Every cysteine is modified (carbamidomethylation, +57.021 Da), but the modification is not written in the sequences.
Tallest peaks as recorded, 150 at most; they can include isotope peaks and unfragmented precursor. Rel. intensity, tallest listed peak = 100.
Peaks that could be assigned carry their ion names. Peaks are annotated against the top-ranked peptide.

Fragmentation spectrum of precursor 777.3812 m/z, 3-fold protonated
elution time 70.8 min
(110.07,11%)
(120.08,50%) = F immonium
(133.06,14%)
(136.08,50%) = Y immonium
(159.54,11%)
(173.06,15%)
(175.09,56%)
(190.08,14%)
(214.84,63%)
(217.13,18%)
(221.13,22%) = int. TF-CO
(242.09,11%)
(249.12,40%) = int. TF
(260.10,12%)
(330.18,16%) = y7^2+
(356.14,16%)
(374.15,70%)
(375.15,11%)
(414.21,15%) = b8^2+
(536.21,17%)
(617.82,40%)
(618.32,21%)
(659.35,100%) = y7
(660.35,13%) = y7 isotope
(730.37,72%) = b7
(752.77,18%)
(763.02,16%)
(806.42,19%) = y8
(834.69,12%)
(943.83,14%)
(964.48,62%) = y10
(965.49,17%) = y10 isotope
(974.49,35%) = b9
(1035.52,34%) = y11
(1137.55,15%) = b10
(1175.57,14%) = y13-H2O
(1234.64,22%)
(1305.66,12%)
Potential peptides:
#1 RTGAACLPFYSAAGTFPSGVSGR (90%)
Calculated mass: 2329.1273 Da; Precursor mass error: -2.4 ppm; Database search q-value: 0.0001; Protein's organism: Mus musculus; Precursor neutral mass: 2329.122 Da; Order taken from the database: R1-L7, S11-A12, G14-T15, P17-R23

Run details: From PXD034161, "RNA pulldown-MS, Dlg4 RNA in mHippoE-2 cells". This sample is of Mus musculus origin. The study seeks RNA-binding proteins that prefer m6A-modified RNA, using a biotinylated RNA bait from a known m6A site in the Dlg4 (PSD-95) mRNA 3'-UTR. Lysates of a mouse hippocampal cell line were pulled down with m6A-RNA, unmodified A-RNA or no RNA, and the eluates were compared by proteomics. Conditions of this sample: strain: mHippoE-2; material: hippocampal cell line lysate; extract: RNA pulldown, streptavidin-agarose, biotin elution. Digestion of the proteins employed trypsin. The mass spectrometer was Q Exactive HF.